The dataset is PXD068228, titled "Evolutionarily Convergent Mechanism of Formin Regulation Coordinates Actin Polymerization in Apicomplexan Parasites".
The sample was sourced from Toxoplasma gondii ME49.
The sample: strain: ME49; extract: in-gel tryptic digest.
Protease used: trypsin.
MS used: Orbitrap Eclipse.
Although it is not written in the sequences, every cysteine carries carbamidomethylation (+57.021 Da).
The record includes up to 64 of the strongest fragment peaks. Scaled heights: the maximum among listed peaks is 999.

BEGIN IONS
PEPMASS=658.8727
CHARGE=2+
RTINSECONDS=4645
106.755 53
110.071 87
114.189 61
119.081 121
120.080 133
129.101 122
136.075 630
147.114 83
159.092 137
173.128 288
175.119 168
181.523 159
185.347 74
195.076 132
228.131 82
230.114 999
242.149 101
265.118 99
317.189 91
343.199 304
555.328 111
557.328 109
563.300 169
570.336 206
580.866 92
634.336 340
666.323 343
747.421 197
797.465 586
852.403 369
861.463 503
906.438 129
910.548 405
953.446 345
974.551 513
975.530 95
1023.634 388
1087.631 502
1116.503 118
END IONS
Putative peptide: TQLLNLAM(ox)QLR, very high, 99%
PTMs: oxidation on M8 | Calculated mass: 1315.7282 Da | Intensity explained: 57% | Taxon: Toxoplasma gondii | Residues the ladder does not order: T1-Q2, M8-L10
Identified fragments: {"175.119": "y1 +R", "563.300": "y4 +M(ox)QL", "634.336": "y5 +A", "747.421": "y6 +L", "861.463": "y7 +N", "974.551": "y8 +L", "1087.631": "y9 +L", "230.114": "b2 +TQ", "343.199": "b3 +L", "570.336": "y5-CH4SO", "797.465": "y7-CH4SO", "910.548": "y8-CH4SO", "1023.634": "y9-CH4SO", "242.149": "int(QL)"}